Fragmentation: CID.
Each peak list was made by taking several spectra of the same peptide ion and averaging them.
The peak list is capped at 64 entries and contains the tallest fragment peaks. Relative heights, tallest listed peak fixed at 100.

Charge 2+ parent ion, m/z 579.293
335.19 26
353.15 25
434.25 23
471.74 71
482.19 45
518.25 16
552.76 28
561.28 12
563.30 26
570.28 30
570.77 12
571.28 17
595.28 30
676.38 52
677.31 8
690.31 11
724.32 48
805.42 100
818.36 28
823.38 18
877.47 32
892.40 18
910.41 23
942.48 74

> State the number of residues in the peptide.
It has 10 residues.

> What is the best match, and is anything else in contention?
SQHELEVSTK
Estimated confidence: very high
Other contenders: nothing close

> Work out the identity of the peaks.
| m/z | ion |
|---|---|
| 335.19 | y3 |
| 353.15 | b3 |
| 434.25 | y4 |
| 471.74 | y8++ |
| 482.19 | b4 |
| 563.30 | y5 |
| 570.28 | p-H2O++ |
| 570.77 | p-NH3++ |
| 571.28 | p-NH3++ isotope |
| 595.28 | b5 |
| 676.38 | y6 |
| 724.32 | b6 |
| 805.42 | y7 |
| 823.38 | b7 |
| 892.40 | b8-H2O |
| 910.41 | b8 |
| 942.48 | y8 |